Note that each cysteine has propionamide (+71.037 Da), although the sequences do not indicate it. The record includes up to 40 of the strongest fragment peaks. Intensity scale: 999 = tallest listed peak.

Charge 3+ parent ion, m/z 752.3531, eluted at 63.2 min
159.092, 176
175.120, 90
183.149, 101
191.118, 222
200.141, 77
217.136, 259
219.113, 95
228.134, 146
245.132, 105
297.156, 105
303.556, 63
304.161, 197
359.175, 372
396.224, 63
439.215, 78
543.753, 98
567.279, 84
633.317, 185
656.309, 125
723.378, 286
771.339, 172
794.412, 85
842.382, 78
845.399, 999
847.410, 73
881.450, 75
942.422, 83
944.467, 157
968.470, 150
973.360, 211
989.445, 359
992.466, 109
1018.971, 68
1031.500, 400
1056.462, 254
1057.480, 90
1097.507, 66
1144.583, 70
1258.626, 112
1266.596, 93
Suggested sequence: FADTRPWDPLNDM(ox)IQYEK - 90%
Modifications: oxidation on M13 | Molecular formula: C101H147N25O32S | Precursor mass error: +0.4 ppm | Explained intensity: 26% | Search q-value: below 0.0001 | Protein match: Oxysterol-binding protein (OSBPL8, A0A3Q1LU41) | Organism: Bos taurus | Observed mass: 2254.037 Da
Ions assigned:
159.092, 176 "imm W"
175.120, 90 "?"
183.149, 101 "?"
191.118, 222 "a2"
200.141, 77 "?"
217.136, 259 "?"
219.113, 95 "b2"
228.134, 146 "?"
245.132, 105 "?"
297.156, 105 "?"
303.556, 63 "?"
304.161, 197 "?"
359.175, 372 "?"
396.224, 63 "?"
439.215, 78 "y3"
543.753, 98 "b9++"
567.279, 84 "y4"
633.317, 185 "?"
656.309, 125 "?"
723.378, 286 "?"
771.339, 172 "?"
794.412, 85 "?"
842.382, 78 "?"
845.399, 999 "?"
847.410, 73 "?"
881.450, 75 "?"
942.422, 83 "y7"
944.467, 157 "?"
968.470, 150 "?"
973.360, 211 "?"
989.445, 359 "b8"
992.466, 109 "y8-CH4SO"
1018.971, 68 "y16++"
1031.500, 400 "?"
1056.462, 254 "y8"
1057.480, 90 "?"
1097.507, 66 "?"
1144.583, 70 "?"
1258.626, 112 "?"
1266.596, 93 "y10"
Likely also present: MINLSVPDTIDER (2+), giving 175.120 -> y1, 245.132 -> b2, 304.161 -> y2, 359.175 -> b3, 633.317 -> y5, 845.399 -> y7, 944.467 -> y8, 1031.500 -> y9, 1144.583 -> y10, 1258.626 -> y11

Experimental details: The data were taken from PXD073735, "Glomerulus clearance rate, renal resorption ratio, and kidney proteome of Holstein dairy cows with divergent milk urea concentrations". In terms of species, the sample is from Bos taurus. Recorded for this sample: strain: German Holstein; material: kidney cortex and medulla; medium: total mixed ration, 15% crude protein. Peptides were produced with trypsin as the protease. The instrument was Q Exactive HF.